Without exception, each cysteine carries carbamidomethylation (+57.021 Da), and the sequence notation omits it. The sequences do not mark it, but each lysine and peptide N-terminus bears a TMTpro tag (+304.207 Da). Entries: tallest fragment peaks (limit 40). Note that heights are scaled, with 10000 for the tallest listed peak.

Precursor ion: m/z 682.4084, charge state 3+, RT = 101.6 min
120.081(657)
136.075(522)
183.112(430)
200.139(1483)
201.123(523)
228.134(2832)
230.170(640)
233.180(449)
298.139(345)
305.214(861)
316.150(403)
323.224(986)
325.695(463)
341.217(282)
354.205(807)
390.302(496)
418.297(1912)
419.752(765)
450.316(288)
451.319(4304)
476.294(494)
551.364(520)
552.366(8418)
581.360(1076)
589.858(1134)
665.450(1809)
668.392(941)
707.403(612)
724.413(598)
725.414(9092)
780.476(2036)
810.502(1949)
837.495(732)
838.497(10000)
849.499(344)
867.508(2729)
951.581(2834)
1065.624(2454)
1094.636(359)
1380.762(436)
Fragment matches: 136.075 -> immonium Y, 183.112 -> int(LS-H2O), 200.139 -> int(LN-CO), 201.123 -> int(LS), 228.134 -> int(LN), 298.139 -> int(LSD-H2O), 305.214 -> cleaved tag, 316.150 -> int(LSD), 341.217 -> int(ILN), 390.302 -> a(1), 418.297 -> b(1), 451.319 -> y(1), 552.366 -> y(2), 581.360 -> b(2), 665.450 -> y(3), 668.392 -> b(3), 707.403 -> b(4)-H2O, 724.413 -> y(11)-NH3++, 725.414 -> b(4), 780.476 -> y(4), 810.502 -> a(5), 838.497 -> b(5), 849.499 -> y(5)-H2O, 867.508 -> y(5), 951.581 -> b(6), 1065.624 -> b(7), 1094.636 -> y(7), 1380.762 -> b(10)
Rank 1: IYSGILNLSDITK - very strong
Modifications: only the fixed ones
Formula: C81[13C]14H159N17[15N]4O27
Calculated monoisotopic mass: 2044.2065 Da
Mass error: -1.5 ppm
Backbone bonds with an ion: 12 of 12
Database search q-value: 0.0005
Order taken from the database: none

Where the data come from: The sample is from Homo sapiens. Digestion protease: trypsin. Mass spectrometer: Orbitrap Exploris 480. Fragmentation method: HCD.